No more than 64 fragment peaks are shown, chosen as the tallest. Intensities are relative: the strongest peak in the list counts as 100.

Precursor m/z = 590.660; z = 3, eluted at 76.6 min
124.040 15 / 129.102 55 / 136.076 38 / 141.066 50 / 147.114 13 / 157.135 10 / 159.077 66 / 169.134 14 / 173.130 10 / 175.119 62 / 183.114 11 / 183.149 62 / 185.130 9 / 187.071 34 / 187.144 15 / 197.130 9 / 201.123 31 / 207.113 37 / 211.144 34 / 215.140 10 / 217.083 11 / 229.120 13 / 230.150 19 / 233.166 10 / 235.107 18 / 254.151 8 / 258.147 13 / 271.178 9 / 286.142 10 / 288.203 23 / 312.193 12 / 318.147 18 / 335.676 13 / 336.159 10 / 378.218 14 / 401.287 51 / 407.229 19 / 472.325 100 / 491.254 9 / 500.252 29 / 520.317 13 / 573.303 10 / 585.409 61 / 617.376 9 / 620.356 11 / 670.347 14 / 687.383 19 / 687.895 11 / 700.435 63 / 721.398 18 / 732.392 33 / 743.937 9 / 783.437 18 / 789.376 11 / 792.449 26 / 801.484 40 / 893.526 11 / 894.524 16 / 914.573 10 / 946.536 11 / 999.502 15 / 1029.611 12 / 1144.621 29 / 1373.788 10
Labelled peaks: 157.135 [int(LA-CO)]; 159.077 [a2]; 175.119 [y1]; 183.149 [int(PL-CO)]; 185.130 [int(LA)]; 187.071 [b2]; 187.144 [int(LT-CO)]; 197.130 [int(LT-H2O)]; 201.123 [int(DL-CO)]; 211.144 [int(PL)]; 215.140 [int(LT)]; 217.083 [int(TD)]; 229.120 [int(DL)]; 230.150 [int(TK)]; 271.178 [y2-NH3]; 288.203 [y2]; 312.193 [int(PLT)]; 401.287 [y3]; 472.325 [y4]; 585.409 [y5]; 687.383 [y12^2]; 700.435 [y6]; 792.449 [y14^2]; 801.484 [y7]; 914.573 [y8]; 1144.621 [y10]
What it could be:
1. GEPLTKDDLTDLALLR - almost certain
PTMs: none; Formula: C77H132N20O27; Calculated mass: 1768.9571 Da; Bonds covered: 11 of 15; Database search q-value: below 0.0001; Protein match: GTPase HflX (hflX, Q1DCL0); Precursor neutral mass: 1768.958 Da; Stretches of unproven order: G1-E2, P3-L4, T5-K6

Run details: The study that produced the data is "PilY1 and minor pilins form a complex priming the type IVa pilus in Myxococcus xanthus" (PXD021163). The sample derives from Myxococcus xanthus DK 1622. Sample details: strain: DK1622 derivative. The sample was digested using trypsin. Data acquired on Q Exactive.